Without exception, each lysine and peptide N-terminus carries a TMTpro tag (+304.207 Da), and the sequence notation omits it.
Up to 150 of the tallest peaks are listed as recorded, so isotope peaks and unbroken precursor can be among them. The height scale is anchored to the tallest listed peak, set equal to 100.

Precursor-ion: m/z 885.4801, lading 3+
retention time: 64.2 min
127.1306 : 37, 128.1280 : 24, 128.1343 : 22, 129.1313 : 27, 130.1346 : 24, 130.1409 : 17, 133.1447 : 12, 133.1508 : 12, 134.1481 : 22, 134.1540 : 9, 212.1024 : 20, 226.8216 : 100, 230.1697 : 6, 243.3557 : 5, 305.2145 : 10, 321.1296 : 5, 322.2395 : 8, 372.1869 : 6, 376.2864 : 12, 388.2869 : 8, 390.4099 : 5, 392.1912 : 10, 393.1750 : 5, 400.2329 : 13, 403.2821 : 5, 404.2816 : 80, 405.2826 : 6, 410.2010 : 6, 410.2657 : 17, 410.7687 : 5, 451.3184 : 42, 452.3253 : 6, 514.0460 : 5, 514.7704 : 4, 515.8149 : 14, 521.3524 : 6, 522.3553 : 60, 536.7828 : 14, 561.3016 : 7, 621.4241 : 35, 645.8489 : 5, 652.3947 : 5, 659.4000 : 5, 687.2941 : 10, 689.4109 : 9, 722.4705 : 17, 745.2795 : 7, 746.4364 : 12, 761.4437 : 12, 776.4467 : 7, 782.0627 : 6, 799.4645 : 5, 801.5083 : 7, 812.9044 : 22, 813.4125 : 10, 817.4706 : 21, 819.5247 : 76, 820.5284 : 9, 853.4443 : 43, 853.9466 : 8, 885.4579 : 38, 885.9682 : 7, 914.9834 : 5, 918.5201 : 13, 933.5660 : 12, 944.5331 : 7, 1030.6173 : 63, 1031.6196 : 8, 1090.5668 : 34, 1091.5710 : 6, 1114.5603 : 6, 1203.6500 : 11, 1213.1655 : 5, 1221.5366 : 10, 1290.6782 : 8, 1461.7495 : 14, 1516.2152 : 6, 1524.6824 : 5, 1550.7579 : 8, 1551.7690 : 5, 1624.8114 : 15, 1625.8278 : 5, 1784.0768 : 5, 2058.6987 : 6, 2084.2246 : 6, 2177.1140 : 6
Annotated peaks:
mz,ion
404.2816,b1
819.5247,y5
1030.6173,y7
522.3553,y2
451.3184,y1
127.1306,tag reporter
621.4241,y3
1090.5668,b9
129.1313,tag reporter
130.1346,tag reporter
128.1280,tag reporter
128.1343,tag reporter
134.1481,tag reporter
817.4706,b6
212.1024,internal PN
410.2657,y5++
722.4705,y4
130.1409,tag reporter
1624.8114,b14
515.8149,y7++
1461.7495,b13
918.5201,b7
133.1447,tag reporter
933.5660,y6
376.2864,a1
746.4364,b5
133.1508,tag reporter
1203.6500,b10
305.2145,whole tag
134.1540,tag reporter
820.5284,y5 iso1
1290.6782,b11
1031.6196,y7 iso1
801.5083,y5-H2O
452.3253,y1 iso1
372.1869,internal LSGN
410.2010,internal PNPT
405.2826,b1 iso1
1091.5710,b9 iso1
659.4000,b4
410.7687,y5++ iso1
1625.8278,b14 iso1
645.8489,y9-NH3++
799.4645,b6-H2O
Best hit: VPTGSATGDLSGNYPNPTVAK [very high]
Modified residues: only the fixed ones; Calculated mass: 2653.4208 Da; Mass error: -0.9 ppm; Source protein: Cell wall surface anchor family protein (Bd0884, Q6MPH0); Location: 247-267; Protein's organism: Bdellovibrio bacteriovorus; Neutral mass: 2653.418 Da; Order taken from the database: P2-G4, G8-D9, G12-N13

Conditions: The specimen is from Bdellovibrio bacteriovorus HD100. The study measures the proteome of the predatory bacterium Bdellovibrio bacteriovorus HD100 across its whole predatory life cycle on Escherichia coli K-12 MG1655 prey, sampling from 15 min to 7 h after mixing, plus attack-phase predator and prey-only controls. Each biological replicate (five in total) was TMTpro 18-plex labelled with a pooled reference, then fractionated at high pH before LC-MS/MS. Conditions of this sample: strain: HD100 and K-12 MG1655; material: cell pellet; genotype: wild type; medium: Ca/HEPES buffer. Protease: trypsin. Data acquired on Orbitrap Fusion Lumos.